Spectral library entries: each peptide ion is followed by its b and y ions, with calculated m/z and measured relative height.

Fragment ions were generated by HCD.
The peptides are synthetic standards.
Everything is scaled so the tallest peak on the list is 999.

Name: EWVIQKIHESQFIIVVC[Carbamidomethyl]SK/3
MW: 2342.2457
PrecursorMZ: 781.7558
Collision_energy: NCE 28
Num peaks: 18
147.113 439 y1
234.145 225 y2
316.129 628 b2
394.175 204 y3
415.198 497 b3
493.244 334 y4
582.314 194 b9^2
592.312 412 y5
689.859 257 b11^2
705.396 800 y6
723.874 231 y12^2
818.480 342 y7
844.464 340 y14^2
908.493 460 y15^2
965.035 822 y16^2
965.549 999 y8
1014.569 711 y17^2
1180.639 214 y10

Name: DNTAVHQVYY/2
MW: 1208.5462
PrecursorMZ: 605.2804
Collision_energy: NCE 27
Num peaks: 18
182.081 887 y1
230.077 257 b2
331.125 102 b3
345.145 816 y2
383.678 76 b7^2
402.162 50 b4
433.212 70 b8^2
501.230 57 b5
514.743 35 b9^2
572.271 20 y4
638.289 108 b6
709.330 92 y5
766.348 402 b7
808.399 73 y6
865.416 999 b8
879.436 92 y7
980.484 76 y8
1028.480 353 b9

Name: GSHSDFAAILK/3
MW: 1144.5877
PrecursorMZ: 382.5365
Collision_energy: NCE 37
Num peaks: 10
147.113 934 y1
260.197 999 y2
282.120 200 b3
369.152 108 b4
373.281 157 y3
444.318 340 y4
484.179 448 b5
515.355 87 y5
631.247 147 b6
702.284 34 b7

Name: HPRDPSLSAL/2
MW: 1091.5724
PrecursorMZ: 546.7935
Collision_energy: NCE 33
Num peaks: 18
132.102 362 y1
203.139 312 y2
235.119 108 b2
290.171 61 y3
345.670 243 b6^2
391.220 28 b3
402.212 289 b7^2
445.728 890 b8^2
478.264 32 y9^2
481.246 380 b9^2
506.247 282 b4
587.340 54 y6
690.332 169 b6
803.416 326 b7
858.468 85 y8
890.448 222 b8
955.521 999 y9
961.485 205 b9

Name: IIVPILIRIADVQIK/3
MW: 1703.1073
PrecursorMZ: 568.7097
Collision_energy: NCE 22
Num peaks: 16
147.113 4 y1
227.175 445 b2
260.197 4 y2
326.244 130 b3
388.255 2 y3
423.297 2 b4
471.790 2 y8^2
487.324 43 y4
528.332 6 y9^2
536.381 1 b5
584.874 8 y10^2
602.351 1 y5
641.416 15 y11^2
689.943 999 y12^2
739.477 871 y13^2
796.019 81 y14^2

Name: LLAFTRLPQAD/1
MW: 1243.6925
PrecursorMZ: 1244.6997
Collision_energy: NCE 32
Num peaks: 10
227.175 150 b2
298.213 275 b3
430.193 411 y4
445.281 98 b4
543.277 158 y5
546.329 93 b5
702.430 999 b6
815.514 370 b7
1040.625 205 b9
1111.662 491 b10

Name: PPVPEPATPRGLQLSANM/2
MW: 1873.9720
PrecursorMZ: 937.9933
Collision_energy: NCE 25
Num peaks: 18
195.113 158 b2
264.101 74 y2
294.181 999 b3
391.234 56 b4
520.277 495 b5
670.870 47 b13^2
678.359 94 y13^2
770.928 100 b15^2
789.414 53 b8
791.406 433 y15^2
806.446 108 b16^2
840.941 121 y16^2
863.468 160 b17^2
889.467 119 y17^2
1086.572 96 y10
1355.710 494 y13
1581.805 879 y15
1680.874 72 y16